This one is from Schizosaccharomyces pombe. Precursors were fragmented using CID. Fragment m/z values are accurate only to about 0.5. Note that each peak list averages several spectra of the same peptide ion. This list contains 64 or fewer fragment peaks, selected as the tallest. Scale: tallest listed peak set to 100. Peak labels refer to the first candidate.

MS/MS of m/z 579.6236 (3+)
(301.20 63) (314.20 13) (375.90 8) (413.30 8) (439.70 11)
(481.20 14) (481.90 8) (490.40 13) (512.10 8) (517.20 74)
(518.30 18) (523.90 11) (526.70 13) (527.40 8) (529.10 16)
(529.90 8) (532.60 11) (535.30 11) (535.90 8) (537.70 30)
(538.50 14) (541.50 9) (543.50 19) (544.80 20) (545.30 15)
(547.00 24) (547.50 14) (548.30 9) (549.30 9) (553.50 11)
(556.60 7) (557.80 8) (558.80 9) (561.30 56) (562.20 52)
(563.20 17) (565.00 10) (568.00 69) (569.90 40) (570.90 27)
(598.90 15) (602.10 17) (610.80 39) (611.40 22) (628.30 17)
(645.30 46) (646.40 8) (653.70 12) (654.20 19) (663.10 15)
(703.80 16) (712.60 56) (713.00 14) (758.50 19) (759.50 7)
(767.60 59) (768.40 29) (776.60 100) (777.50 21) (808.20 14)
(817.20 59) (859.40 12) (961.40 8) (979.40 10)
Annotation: 314.20 [b3]; 413.30 [b4]; 439.70 [b8^2]; 490.40 [b9^2]; 517.20 [y5]; 518.30 [y5 M+1]; 547.00 [b10^2]; 598.90 [y11^2]; 610.80 [b11^2]; 628.30 [y6-NH3]; 645.30 [y6]; 646.40 [y6 M+1]; 663.10 [y12^2]; 712.60 [y13^2]; 758.50 [y7]; 759.50 [y7 M+1]; 776.60 [y14^2]; 859.40 [y8]; 979.40 [b9]
Call: NAQVQHAETIQPEGSK, almost certain, 99%
Modified residues: none
Formula: C72H117N23O27
Theoretical neutral mass: 1735.8489 Da
Intensity explained: 35%
Bond coverage: 8 of 15
Taxon: Schizosaccharomyces pombe
Order not shown by the fragments: N1-A2, H6-E8, P12-K16